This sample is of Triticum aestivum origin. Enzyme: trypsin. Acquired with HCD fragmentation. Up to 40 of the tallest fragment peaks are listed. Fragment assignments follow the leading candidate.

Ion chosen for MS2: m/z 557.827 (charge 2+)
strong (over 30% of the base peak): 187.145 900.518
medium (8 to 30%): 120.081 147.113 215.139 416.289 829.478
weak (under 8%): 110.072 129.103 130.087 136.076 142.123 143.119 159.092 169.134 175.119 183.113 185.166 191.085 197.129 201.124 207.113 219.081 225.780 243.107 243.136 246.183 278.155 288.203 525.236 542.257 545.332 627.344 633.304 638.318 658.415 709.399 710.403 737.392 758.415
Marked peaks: y(1)-H2O at 129.103, y(1)-NH3 at 130.087, y(1) at 147.113, a(2) at 187.145, b(2)-H2O at 197.129, b(2) at 215.139, int. LE at 243.136, y(2) at 246.183, y(4) at 416.289, y(5) at 545.332, y(6) at 658.415, y(8) at 829.478, y(9) at 900.518
Proposed peptide: TIAGNLEGLVK [confident, 99%]
PTMs: none
Elemental formula: C49H87N13O16
Theoretical neutral mass: 1113.6394 Da
Intensity explained: 70%
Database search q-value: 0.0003
Residues whose order the peaks leave open: T1-I2, G4-N5, G8-L9